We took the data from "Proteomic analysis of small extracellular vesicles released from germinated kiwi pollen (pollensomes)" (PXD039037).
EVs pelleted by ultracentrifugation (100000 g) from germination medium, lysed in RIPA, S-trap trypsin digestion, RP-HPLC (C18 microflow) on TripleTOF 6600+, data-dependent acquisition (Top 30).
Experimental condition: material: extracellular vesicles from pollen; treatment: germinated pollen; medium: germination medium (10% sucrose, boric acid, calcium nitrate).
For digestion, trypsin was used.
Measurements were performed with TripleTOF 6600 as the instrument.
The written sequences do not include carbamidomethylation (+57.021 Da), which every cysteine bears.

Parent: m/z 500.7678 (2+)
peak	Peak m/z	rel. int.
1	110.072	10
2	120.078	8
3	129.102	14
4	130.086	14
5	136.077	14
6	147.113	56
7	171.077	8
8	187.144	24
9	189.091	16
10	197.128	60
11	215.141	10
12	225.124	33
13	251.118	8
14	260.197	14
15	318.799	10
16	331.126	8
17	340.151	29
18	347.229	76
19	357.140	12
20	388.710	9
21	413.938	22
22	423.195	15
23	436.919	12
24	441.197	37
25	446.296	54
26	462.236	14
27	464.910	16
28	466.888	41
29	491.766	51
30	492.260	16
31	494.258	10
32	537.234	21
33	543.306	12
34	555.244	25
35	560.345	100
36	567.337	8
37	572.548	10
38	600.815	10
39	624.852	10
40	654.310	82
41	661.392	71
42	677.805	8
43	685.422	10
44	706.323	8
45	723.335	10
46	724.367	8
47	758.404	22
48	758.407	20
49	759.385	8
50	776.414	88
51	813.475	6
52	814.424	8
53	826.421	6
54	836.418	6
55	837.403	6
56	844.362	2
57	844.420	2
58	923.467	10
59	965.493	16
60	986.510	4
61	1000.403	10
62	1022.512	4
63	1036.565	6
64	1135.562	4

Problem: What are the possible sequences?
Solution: [Gln->pyro-Glu]-QLDTNVSLK - near certain, 99%

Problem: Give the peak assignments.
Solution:
- y1-H2O, 129.102
- y1-NH3, 130.086
- y1, 147.113
- a2, 197.128
- y4-NH3²⁺, 215.141
- b2, 225.124
- y2, 260.197
- int. DTN, 331.126
- b3, 340.151
- y3, 347.229
- y7²⁺, 388.710
- b4-H2O, 423.195
- b4, 441.197
- y4, 446.296
- parent-H2O²⁺, 491.766
- parent-NH3²⁺, 492.260
- b5-H2O, 537.234
- y5-NH3, 543.306
- b5, 555.244
- y5, 560.345
- b6, 654.310
- y6, 661.392
- b7-H2O, 723.335
- y7-H2O, 758.404
- y7-NH3, 759.385
- y7, 776.414
- b8-H2O, 836.418
- b8-NH3, 837.403

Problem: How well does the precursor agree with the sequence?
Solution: We calculate m/z 500.7691, so the error is -2.6 ppm.

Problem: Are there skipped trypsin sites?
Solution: There are none.

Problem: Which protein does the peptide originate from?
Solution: GDP-mannose 3,5-epimerase (CEY00_Acc27374, A0A2R6PKB8), residues 152 to 160 (shared; other genes: 1).

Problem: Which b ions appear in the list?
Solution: b2, b3, b4, b5 and b6.